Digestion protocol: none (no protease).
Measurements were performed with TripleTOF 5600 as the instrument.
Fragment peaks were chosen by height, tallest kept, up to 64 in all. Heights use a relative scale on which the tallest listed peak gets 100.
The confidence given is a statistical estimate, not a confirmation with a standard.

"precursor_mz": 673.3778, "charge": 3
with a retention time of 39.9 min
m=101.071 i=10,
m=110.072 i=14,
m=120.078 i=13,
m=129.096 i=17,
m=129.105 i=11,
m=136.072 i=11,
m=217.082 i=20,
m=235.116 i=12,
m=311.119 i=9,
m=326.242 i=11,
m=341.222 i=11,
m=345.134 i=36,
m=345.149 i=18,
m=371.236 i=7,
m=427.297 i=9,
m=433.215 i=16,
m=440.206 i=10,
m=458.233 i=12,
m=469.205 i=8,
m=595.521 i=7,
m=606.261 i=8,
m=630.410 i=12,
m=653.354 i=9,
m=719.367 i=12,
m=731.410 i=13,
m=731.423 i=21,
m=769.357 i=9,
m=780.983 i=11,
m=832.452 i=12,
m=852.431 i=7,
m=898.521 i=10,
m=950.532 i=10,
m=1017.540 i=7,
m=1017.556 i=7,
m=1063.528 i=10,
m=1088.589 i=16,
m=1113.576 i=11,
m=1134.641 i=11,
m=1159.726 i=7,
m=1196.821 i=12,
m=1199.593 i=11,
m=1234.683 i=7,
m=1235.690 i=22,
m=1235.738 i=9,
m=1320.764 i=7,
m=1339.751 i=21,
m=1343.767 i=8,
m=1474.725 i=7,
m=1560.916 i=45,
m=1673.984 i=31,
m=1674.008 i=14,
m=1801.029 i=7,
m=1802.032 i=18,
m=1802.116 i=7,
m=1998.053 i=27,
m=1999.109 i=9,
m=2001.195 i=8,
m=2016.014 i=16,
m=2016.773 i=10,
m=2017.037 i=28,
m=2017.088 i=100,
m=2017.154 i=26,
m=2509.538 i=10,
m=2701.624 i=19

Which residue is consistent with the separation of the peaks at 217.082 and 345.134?
Difference 128.052, in line with glutamine (Q) (residue mass 128.059).

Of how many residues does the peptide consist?
Number of residues: 18.

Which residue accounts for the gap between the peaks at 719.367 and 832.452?
Spacing 113.085 -> leucine or isoleucine (L/I), residue mass 113.084.

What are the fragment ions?
1560.916 -> y14 | 345.134 -> b3 | 1673.984 -> y15 | 1235.690 -> y11 | 731.423 -> y13^2 | 217.082 -> b2 | 1802.032 -> y16 | 1088.589 -> y10 | 120.078 -> imm(F) | 719.367 -> y6 | 458.233 -> b4 | 832.452 -> y7 | 341.222 -> QLV internal | 326.242 -> LVL internal | 780.983 -> y14^2 | 101.071 -> imm(Q) | 950.532 -> y17-NH3^2 | 440.206 -> b4-H2O | 653.354 -> b6-NH3 | 606.261 -> y5 | 1017.556 -> y9

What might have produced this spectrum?
TDQLVLIFAGKILKDQDT, probability 0.99

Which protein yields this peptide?
Ubiquilin-1 (UBQLN1, Q9UMX0), residues 73 to 90 (not unique: other genes encoding it, 1).

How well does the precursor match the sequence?
A theoretical m/z of 673.3771 puts the error at +1.0 ppm.

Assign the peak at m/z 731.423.
That peak, m/z 731.423, is y13^2: the last 13 residues (LIFAGKILKDQDT), charge 2+.